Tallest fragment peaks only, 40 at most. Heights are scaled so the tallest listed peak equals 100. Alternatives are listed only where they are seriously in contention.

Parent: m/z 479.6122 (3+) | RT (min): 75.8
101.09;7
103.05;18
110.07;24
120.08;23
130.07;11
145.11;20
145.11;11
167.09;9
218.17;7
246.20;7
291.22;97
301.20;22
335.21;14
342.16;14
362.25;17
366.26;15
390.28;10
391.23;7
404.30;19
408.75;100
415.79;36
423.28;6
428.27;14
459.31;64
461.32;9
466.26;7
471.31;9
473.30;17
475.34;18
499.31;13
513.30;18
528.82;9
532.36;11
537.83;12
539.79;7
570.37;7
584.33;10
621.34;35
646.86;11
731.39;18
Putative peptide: (itraq4)-TIFDFH(cam)AIK(itraq4)
P(correct): 75%
Other possibilities: none of these (25%)
Observed mass: 1435.815 Da
Peak labels:
  291.22 y1 +K(itraq4)
  404.30 y2 +I
  475.34 y3 +A
  335.21 y4^2+ +H(cam)
  408.75 y5^2+ +F
  466.26 y6^2+ +D
  539.79 y7^2+ +F
  621.34 b4
  342.16 int. FH(cam)
  110.07 immonium H
  120.08 immonium F

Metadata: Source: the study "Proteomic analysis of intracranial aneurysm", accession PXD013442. Sample organism: Homo sapiens. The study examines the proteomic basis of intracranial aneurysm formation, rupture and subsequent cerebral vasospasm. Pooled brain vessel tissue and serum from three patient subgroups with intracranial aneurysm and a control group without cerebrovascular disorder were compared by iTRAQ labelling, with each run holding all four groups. Conditions of this sample: material: brain vessel tissue; groups in itraq mix: control and three intracranial aneurysm subgroups (pooled). Enzyme: trypsin. MS instrument: LTQ Orbitrap | fragmentation: HCD.